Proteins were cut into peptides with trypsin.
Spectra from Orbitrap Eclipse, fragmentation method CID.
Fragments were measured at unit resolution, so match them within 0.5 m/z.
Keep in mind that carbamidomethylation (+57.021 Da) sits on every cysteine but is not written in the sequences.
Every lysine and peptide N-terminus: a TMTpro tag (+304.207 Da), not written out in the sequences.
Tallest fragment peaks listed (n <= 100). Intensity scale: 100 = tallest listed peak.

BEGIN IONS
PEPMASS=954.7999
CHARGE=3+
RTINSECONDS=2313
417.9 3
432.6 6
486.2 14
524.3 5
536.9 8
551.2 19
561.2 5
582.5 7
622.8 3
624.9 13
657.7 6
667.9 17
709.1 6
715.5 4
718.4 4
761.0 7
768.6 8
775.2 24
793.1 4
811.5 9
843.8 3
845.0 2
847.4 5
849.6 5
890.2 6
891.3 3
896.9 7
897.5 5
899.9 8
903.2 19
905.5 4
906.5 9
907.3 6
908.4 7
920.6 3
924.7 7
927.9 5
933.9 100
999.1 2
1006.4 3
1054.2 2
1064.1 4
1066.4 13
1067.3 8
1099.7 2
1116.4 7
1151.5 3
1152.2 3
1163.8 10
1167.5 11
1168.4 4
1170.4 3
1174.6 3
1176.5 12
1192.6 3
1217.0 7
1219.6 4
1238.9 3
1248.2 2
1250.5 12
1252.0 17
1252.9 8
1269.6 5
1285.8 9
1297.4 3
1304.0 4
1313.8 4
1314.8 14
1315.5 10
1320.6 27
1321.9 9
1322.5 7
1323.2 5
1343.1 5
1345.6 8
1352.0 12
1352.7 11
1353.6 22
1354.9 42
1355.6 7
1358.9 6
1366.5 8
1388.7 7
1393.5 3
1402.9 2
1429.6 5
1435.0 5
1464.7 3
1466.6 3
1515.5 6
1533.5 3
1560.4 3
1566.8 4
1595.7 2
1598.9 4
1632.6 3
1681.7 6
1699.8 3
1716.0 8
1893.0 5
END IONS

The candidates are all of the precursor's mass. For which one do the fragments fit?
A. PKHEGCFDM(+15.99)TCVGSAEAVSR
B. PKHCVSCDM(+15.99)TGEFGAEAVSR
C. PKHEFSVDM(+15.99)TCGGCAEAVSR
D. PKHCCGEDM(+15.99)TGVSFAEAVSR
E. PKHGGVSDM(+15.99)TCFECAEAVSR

C
The matched b and y ions number 9 for A, 9 for B, 19 for C, 9 for D and 9 for E.

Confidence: almost certain, 99%
Peak assignments: y(8) = 849.6, y(9) +G = 906.5, y(10) +C = 1066.4, y(11) +T = 1167.5, y(12) +M(+15.99) = 1314.8, y(13) +D = 1429.6, y(13)++ = 715.5, b(4)++ = 551.2, b(6)++ +FS = 667.9, b(8)++ +VD = 775.2, b(16)+++ = 811.5, b(17)++ +A = 1252.0, y(10) isotope = 1067.3, y(11) isotope = 1168.4